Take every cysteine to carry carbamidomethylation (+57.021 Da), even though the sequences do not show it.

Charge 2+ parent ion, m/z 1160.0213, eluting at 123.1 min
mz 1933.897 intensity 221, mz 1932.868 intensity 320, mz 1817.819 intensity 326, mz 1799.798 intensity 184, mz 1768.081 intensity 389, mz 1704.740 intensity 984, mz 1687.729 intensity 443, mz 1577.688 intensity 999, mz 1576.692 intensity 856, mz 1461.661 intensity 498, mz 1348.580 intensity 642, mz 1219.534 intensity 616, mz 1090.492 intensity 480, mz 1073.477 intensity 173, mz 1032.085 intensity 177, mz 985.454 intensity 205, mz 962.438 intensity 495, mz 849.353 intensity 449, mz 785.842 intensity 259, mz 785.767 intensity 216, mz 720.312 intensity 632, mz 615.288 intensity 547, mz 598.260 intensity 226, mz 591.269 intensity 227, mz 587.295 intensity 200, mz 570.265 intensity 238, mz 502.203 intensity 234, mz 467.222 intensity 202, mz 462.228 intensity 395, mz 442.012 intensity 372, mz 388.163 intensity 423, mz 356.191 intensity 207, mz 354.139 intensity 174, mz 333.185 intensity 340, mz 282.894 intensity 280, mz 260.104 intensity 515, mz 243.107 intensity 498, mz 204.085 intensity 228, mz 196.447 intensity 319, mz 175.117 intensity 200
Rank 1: MQQNIQDLEEQLEEEESAR, very high, 99%
PTMs: none
Formula: C93H151N27O40S
Calculated mass: 2318.0332 Da
Precursor error: -2.2 ppm
Matched intensity: 75%
Backbone bonds with an ion: 16 of 18
From protein: Myosin-10-like (myh14, A0A671X9Y8)
Species: Sparus aurata
Neutral mass: 2318.028 Da
Residues whose order the peaks leave open: M1-Q2, S17-A18
Annotated peaks: y1 at 175.12, internal QN at 243.11, b2 at 260.10, y3 at 333.19, internal QNI at 356.19, b3 at 388.16, y4 at 462.23, b4 at 502.20, a5 at 587.30, y5 at 591.27, b5-NH3 at 598.26, b5 at 615.29, y6 at 720.31, y7 at 849.35, y8 at 962.44, y9-NH3 at 1073.48, y9 at 1090.49, y10 at 1219.53, y11 at 1348.58, y12 at 1461.66, y13 at 1576.69, y13 isotope at 1577.69, y14-NH3 at 1687.73, y14 at 1704.74, y15 at 1817.82

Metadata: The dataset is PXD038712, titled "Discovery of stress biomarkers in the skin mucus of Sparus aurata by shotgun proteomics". Species: Sparus aurata. Conditions of this sample: material: skin mucus; treatment: hypoxia. Proteins were subjected to digestion with trypsin. The mass spectrometer used for acquisition was Q Exactive.